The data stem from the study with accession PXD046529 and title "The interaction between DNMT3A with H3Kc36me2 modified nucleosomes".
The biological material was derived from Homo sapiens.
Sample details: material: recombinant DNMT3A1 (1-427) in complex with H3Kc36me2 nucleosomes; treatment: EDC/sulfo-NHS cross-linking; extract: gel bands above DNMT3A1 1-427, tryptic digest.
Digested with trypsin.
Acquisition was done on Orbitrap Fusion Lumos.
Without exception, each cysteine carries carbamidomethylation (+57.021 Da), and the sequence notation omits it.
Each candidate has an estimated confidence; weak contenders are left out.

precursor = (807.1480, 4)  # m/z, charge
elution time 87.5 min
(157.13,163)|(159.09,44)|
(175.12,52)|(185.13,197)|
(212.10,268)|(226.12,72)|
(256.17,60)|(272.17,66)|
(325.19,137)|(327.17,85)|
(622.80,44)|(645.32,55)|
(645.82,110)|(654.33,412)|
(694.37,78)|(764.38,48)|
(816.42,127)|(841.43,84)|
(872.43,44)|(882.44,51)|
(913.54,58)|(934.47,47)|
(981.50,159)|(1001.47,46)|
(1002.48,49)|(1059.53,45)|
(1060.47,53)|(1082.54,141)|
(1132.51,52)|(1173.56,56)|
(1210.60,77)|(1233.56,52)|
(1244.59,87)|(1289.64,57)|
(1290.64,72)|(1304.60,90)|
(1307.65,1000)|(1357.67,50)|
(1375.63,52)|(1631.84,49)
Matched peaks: no ion series assigned
Ranking: none found
Measured neutral mass: 3224.563 Da